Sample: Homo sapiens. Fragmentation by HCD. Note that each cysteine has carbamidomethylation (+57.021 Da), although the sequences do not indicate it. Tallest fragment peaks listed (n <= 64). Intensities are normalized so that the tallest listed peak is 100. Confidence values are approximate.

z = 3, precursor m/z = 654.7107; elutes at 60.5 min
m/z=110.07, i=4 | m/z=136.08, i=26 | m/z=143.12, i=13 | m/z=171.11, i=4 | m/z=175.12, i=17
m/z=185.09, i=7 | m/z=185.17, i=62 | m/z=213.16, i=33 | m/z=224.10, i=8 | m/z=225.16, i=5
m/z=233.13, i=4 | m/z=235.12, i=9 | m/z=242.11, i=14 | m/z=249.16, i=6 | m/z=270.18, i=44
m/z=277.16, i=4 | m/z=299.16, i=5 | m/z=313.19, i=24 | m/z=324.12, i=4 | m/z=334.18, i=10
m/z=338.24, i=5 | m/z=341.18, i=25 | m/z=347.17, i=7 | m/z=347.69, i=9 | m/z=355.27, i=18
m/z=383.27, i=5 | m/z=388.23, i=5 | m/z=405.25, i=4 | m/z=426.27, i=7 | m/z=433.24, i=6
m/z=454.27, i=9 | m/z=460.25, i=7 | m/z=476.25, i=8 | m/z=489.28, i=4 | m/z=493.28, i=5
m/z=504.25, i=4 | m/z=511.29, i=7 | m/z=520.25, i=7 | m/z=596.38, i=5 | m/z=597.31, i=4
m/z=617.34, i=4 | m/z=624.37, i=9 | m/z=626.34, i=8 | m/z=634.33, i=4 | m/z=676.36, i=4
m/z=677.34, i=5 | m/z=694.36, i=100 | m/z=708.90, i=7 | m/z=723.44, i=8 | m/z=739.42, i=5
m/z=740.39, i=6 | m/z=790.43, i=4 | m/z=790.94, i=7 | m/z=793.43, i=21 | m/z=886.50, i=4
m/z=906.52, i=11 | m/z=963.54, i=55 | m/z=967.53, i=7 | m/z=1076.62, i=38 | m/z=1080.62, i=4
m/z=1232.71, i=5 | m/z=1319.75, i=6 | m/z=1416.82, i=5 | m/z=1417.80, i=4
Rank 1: LVGIYPSGVIGLVPHLGDR
Probability correct: 0.99
Not ruled out: none close
Calculated monoisotopic mass: 1961.1098 Da; Error: +0.2 ppm; Matched intensity: 81%; From protein: Tumor necrosis factor receptor superfamily member 1A (TNFRSF1A, P19438); Position in protein: 19-37; Taxon: Homo sapiens; Order not fixed by the main ion series: L1-V2, G8-V9, G17-D18
Identified fragments: 110.07 is imm(H) | 136.08 is imm(Y) | 143.12 is internal-GI-CO | 171.11 is internal-GI | 175.12 is y1 | 185.09 is internal-PS | 185.17 is a2 | 213.16 is b2 | 224.10 is internal-PSG-H2O | 235.12 is internal-PH | 242.11 is internal-PSG | 249.16 is internal-IY-CO | 270.18 is b3 | 277.16 is internal-IY | 299.16 is y5²⁺ | 334.18 is internal-GIY | 341.18 is internal-PSGV | 347.17 is y3 | 347.69 is y6²⁺ | 355.27 is a4 | 383.27 is b4 | 433.24 is internal-VGIY | 454.27 is internal-PSGVI | 460.25 is y4 | 511.29 is internal-PSGVIG | 520.25 is internal-PHLGD | 676.36 is y6-H2O | 677.34 is y6-NH3 | 694.36 is y6 | 708.90 is y14²⁺ | 790.43 is y15²⁺ | 790.94 is y15²⁺ iso1 | 793.43 is y7 | 886.50 is b9 | 906.52 is y8 | 963.54 is y9 | 1076.62 is y10 | 1232.71 is y12 | 1319.75 is y13